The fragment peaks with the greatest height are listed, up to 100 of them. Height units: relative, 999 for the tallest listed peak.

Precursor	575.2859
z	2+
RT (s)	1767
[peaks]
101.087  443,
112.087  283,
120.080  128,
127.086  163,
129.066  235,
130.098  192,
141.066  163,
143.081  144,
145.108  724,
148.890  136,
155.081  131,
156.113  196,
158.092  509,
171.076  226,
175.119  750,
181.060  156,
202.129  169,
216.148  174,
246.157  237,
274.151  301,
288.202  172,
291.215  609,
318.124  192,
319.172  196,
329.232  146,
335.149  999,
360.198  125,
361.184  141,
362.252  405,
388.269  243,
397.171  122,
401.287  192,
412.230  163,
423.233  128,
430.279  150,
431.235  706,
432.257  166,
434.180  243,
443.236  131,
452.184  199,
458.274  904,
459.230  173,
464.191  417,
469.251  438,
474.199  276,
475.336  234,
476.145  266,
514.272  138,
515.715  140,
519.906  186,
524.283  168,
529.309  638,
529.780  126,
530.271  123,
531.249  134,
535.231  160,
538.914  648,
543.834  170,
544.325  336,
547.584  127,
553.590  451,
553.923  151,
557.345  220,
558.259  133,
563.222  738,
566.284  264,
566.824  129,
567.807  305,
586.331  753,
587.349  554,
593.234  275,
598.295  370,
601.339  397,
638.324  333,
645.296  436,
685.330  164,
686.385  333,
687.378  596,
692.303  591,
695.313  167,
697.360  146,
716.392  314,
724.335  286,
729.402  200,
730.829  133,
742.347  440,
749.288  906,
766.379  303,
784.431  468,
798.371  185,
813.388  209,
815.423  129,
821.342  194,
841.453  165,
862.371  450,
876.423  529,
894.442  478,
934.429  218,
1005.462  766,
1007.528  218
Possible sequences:
1. [iTRAQ4plex]-ALEVEEC[Carbamidomethyl]R | 99%
Modified residues: an iTRAQ 4-plex tag on the N-terminus and carbamidomethylation on C7 | Elemental formula: C44[13C]3H80N13[15N]O17S | Theoretical neutral mass: 1148.5618 Da | Mass error: -3.9 ppm | Backbone bonds with an ion: 7 of 7 | Residues the ladder does not order: none
Annotated peaks: imm(R-NH3) = 112.087 | whole tag = 145.108 | y_1-NH3 = 158.092 | y_1 = 175.119 | b_1 = 216.148 | y_2-NH3 = 318.124 | b_2 = 329.232 | y_2 = 335.149 | a_3 = 430.279 | b_3 = 458.274 | y_3 = 464.191 | b_4 = 557.345 | prec-H2O++ = 566.284 | y_4 = 593.234 | b_5 = 686.385 | y_5 = 692.303 | b_6 = 815.423 | y_6 = 821.342 | y_7 = 934.429

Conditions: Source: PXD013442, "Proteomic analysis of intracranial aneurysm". This sample is of Homo sapiens origin. The sample: material: brain vessel tissue; groups in itraq mix: control and three intracranial aneurysm subgroups (pooled). The protease used was trypsin. MS instrument: LTQ Orbitrap | fragmentation: HCD.